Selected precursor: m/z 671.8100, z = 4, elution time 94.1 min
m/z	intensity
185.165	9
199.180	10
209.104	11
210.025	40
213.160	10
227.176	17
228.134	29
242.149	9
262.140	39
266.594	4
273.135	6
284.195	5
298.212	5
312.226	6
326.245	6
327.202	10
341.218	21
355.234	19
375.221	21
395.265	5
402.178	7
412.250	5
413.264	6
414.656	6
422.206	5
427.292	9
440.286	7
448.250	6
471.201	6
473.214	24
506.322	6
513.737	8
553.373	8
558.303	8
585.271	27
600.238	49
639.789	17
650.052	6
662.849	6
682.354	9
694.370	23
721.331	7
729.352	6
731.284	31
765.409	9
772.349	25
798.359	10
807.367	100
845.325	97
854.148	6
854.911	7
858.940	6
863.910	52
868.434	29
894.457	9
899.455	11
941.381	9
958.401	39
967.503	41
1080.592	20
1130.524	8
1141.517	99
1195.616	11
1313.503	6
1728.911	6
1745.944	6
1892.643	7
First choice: AHFDEMNILATYHPTDKDYGSMK
Probability correct: 0.99
Modified residues: none
Chemical formula: C118H174N30O38S2
Monoisotopic mass: 2683.2047 Da
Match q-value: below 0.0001
Protein match: Protein phosphatase inhibitor 2 (szy-2, Q9N537)
Species: Caenorhabditis elegans
Stretches of unproven order: A1-H2, F3-D4, A10-T11, P14-D18, G20-K23
Fragment matches: 807.367 [y14^2], 1141.517 [y10], 845.325 [b7], 863.910 [y15^2], 600.238 [b5], 958.401 [b8], 731.284 [b6], 228.134 [int(NI)], 585.271 [y5], 772.349 [b13^2], 473.214 [int(ATYH)], 341.218 [int(NIL)], 639.789 [y11^2], 227.176 [int(IL)], 209.104 [b2], 199.180 [int(IL-CO)], 798.359 [y14-H2O^2], 941.381 [b8-NH3], 513.737 [y9-H2O^2], 854.911 [y15-H2O^2], 721.331 [y12^2], 402.178 [int(TYH)], 414.656 [b7-NH3^2], 471.201 [b4], 422.206 [y4], 298.212 [int(ILA)]

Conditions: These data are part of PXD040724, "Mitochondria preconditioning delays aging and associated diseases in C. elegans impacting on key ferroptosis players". Sample source (organism): Caenorhabditis elegans. The sample: material: whole worms; extract: tryptic digest of worm lysate. The protein sample was treated with trypsin for digestion. Which instrument? Q Exactive.